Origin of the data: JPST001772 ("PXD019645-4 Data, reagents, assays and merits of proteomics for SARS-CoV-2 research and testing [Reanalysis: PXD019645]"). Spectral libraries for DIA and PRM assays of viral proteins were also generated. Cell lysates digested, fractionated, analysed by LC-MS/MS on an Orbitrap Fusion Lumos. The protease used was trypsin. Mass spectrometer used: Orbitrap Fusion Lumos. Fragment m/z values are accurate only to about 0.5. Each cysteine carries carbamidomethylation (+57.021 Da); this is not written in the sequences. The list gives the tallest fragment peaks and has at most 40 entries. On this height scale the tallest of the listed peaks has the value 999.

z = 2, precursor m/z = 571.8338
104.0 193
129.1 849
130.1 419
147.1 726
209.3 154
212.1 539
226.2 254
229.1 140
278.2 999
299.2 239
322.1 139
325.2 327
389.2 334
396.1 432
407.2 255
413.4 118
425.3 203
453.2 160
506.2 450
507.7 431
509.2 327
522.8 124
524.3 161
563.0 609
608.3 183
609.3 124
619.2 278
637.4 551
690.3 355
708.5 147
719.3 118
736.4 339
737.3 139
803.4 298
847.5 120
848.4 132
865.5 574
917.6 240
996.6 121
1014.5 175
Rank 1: KPNIAIVEMK - 0.99
PTMs: none; Share of listed intensity explained: 74%; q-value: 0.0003; Measured neutral mass: 1141.653 Da; Order not shown by the fragments: none
Fragment matches:
m/z 147.1: y1
m/z 278.2: y2
m/z 407.2: y3
m/z 506.2: y4
m/z 619.2: y5
m/z 690.3: y6
m/z 803.4: y7
m/z 917.6: y8
m/z 1014.5: y9
m/z 507.7: y9^2
m/z 226.2: b2
m/z 453.2: b4
m/z 524.3: b5
m/z 637.4: b6
m/z 736.4: b7
m/z 865.5: b8
m/z 996.6: b9
m/z 129.1: y1-H2O
m/z 389.2: y3-H2O
m/z 322.1: b3-H2O
m/z 719.3: b7-NH3
m/z 847.5: b8-H2O
m/z 848.4: b8-NH3
m/z 425.3: a4
m/z 563.0: precursor-H2O^2
m/z 104.0: immonium M
m/z 737.3: b7 isotope